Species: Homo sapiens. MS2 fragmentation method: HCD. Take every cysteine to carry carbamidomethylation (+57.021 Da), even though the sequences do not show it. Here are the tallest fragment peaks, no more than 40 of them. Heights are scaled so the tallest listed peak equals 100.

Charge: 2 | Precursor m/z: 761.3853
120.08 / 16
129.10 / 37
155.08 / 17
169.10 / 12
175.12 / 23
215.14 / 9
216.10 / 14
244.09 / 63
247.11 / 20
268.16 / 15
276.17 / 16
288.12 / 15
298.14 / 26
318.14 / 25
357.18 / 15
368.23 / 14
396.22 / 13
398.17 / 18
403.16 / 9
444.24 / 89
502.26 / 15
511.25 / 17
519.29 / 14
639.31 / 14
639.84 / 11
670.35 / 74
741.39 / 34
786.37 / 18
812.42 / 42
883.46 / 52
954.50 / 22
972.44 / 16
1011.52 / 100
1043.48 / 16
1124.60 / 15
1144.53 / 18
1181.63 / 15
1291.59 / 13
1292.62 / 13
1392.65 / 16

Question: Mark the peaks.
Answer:
175.12	y1
276.17	y2
502.26	y4
670.35	y6
741.39	y7
812.42	y8
883.46	y9
954.50	y10
1011.52	y11
1124.60	y12
1181.63	y13
639.84	y14++
244.09	b3
398.17	b5
511.25	b6
639.31	b8
216.10	a3
155.08	internal PG
169.10	internal AP
268.16	internal PGL
298.14	internal APE
396.22	internal PGLGA

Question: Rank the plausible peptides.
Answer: AGDPGLGAAAAPAPETR
Reliability: 99%